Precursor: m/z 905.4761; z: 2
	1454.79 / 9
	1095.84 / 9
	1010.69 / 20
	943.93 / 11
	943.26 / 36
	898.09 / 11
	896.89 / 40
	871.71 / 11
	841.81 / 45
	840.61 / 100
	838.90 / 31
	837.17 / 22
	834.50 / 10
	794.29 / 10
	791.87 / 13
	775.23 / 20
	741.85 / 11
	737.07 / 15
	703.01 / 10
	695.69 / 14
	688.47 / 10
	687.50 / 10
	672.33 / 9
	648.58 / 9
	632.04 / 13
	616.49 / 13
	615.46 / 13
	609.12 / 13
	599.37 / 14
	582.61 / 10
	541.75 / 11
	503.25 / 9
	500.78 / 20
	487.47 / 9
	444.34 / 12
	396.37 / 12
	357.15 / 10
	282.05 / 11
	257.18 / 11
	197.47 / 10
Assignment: QGIDSDAIAVPQQAIQR
Estimated confidence: 99%
Modifications: none | Elemental formula: C76H128N24O27 | Monoisotopic mass: 1808.9381 Da | Matched intensity: 34% | Backbone bonds with an ion: 6 of 16 | Neutral mass: 1808.938 Da | Order not shown by the fragments: Q1-D6, A9-V10, P11-Q12, A14-R17
Fragment annotation: b4-H2O at 396.37, y4 at 487.47, b6-NH3 at 599.37, y5 at 615.46, b6 at 616.49, b7 at 687.50, y7 at 840.61, precursor-H2O++ at 896.89, y9 at 1010.69

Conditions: The analysed material came from Methylorubrum extorquens PA1. Sample conditions: strain: PA1; material: bacterial cells. Peptides were generated by digestion with trypsin. Which instrument and fragmentation? Orbitrap Fusion and HCD. Fragment tolerance: 0.5 m/z.